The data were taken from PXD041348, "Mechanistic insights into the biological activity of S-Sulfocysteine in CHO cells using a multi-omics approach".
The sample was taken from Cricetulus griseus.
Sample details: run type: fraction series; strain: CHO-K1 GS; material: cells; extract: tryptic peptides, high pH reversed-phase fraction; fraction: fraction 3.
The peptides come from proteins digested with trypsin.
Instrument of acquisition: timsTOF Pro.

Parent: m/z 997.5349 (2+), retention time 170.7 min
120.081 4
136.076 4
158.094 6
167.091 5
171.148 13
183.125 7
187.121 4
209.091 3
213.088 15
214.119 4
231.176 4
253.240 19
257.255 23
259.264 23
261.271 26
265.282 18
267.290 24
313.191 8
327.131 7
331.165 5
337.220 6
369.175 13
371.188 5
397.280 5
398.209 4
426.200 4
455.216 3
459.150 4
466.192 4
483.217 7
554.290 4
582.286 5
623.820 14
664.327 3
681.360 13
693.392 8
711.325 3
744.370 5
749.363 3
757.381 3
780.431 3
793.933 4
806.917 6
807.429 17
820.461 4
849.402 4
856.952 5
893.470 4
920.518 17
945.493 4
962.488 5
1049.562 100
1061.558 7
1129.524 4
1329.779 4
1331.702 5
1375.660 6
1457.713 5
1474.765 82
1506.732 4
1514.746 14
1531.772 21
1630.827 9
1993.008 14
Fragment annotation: {"y9": 945.493, "b4": 693.392, "b5": 807.429, "b6": 920.518, "b7": 1049.562, "b10": 1375.660, "b11": 1474.765, "b12": 1531.772, "b13": 1630.827, "b11-17": 1457.713, "b12-17": 1514.746, "internal PD": 213.088, "internal NV": 214.119, "internal PDN": 327.131, "internal PDNV": 426.200, "internal LEPD": 455.216, "internal PDNVG": 483.217, "internal PDNVGV": 582.286, "imm. F": 120.081}
Possible peptides:
1) (+304.21)-GMSLNLEPDNVGVVVF (confidence 99%)
PTMs: a TMTpro tag on the N-terminus | Chemical formula: C83[13C]7H145N19[15N]2O27S | Calculated monoisotopic mass: 1993.0515 Da | Mass error: +1.9 ppm | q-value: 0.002 | Protein: ATP synthase subunit alpha (Atp5f1a, A0A061ICE4) | Protein positions: 104-119 | Neutral mass: 1993.055 Da | Cleavage: one end was not made by the enzyme | Order not shown by the fragments: G1-L4, P8-N10, V14-F16